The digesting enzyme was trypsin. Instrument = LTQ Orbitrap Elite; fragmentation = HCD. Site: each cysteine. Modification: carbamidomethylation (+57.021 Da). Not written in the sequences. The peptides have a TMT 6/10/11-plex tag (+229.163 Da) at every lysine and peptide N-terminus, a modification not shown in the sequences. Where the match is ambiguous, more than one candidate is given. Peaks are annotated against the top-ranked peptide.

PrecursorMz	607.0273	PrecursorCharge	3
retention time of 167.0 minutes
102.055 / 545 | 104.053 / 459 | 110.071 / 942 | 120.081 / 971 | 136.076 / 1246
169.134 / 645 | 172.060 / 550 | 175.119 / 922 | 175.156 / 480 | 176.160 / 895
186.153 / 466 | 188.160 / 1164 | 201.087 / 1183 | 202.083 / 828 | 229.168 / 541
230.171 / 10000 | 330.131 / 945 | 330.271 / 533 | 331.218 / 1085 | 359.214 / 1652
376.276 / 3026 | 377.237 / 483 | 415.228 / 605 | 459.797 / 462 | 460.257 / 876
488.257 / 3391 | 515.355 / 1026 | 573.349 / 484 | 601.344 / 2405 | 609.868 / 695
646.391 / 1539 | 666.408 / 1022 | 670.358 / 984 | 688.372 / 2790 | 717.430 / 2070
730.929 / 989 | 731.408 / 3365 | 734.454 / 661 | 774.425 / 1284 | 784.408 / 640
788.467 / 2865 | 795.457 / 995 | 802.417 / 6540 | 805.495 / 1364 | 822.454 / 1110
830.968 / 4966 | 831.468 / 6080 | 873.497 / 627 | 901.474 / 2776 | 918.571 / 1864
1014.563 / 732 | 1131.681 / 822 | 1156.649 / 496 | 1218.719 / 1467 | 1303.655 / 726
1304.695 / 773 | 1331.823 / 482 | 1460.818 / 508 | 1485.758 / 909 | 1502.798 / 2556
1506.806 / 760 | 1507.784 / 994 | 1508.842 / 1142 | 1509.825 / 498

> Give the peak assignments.
ion	m/z
y1	376.276
y4	734.454
y5	805.495
y6	918.571
y6++	459.797
y8	1131.681
y9	1218.719
y9++	609.868
y10	1331.823
y10++	666.408
y11	1460.818
y11++	730.929
b1	359.214
b2	488.257
b3	601.344
b4	688.372
b5	802.417
b6	901.474
b7	1014.563
b9	1156.649
y2-NH3	515.355
y3-NH3	646.391
y4-NH3	717.430
y5-NH3	788.467
b4-H2O	670.358
b5-H2O	784.408
a1	331.218
a2	460.257
a3	573.349
a5	774.425
int(SN)	202.083
imm(E)	102.055
imm(M)	104.053
intact tag	230.171

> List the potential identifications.
EELSNVLAAMRK
Conf.: fairly high, 90%
Other contenders: none found

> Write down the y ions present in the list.
y1, y4, y5, y6, y8, y9, y10 and y11.

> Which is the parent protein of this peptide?
Large ribosomal subunit protein eL36 (Rpl36, P47964), residues 88 to 99.

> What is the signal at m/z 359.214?
m/z 359.214 is labelled b1, which refers to the first residue (E), charge 1+.

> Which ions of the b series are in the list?
b1, b2, b3, b4, b5, b6, b7 and b9.